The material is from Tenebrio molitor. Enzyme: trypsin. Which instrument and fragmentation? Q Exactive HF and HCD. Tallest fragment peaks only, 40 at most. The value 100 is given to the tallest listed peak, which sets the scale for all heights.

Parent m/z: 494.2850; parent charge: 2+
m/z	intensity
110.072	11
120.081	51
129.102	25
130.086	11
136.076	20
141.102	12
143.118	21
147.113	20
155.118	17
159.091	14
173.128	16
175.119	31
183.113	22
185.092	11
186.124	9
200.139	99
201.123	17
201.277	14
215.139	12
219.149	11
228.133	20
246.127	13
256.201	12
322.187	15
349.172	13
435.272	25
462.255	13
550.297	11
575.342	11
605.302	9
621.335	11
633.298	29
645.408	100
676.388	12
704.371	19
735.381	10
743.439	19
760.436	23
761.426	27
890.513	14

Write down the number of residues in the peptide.
Residues: 8.

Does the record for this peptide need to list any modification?
No modifications to list.

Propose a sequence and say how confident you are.
1. NIDPLIFR - high, 98%

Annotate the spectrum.
y5 at 645.41, a2 at 200.14, immonium F at 120.08, y1 at 175.12, y3 at 435.27, y6 at 760.44, b2 at 228.13, y2 at 322.19

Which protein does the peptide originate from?
Innexin (inx, A0A8J6HBK1), residues 336 to 343.